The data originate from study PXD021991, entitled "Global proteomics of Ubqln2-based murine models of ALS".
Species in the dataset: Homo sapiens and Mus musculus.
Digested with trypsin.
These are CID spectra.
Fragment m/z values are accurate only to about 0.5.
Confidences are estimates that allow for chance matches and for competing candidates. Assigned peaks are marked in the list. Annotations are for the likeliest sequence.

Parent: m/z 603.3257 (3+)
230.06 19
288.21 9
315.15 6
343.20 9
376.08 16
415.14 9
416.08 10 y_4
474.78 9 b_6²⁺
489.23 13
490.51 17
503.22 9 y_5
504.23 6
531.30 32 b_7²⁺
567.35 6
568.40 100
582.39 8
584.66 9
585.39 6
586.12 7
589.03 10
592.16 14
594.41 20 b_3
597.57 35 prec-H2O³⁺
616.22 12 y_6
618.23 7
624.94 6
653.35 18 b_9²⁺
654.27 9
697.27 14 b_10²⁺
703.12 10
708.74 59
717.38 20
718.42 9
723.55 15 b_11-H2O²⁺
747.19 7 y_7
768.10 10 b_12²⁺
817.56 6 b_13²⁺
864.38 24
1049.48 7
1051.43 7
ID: [TMT6plex]-SYNPEQIMLSAAVR, 90%
Formula: C76[13C]4H131N20[15N]O24S; Matched intensity: 32%; Cleavages seen: 8 of 13; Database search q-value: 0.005; Neutral mass: 1806.955 Da; Residues whose order the peaks leave open: S1-N3, P4-Q6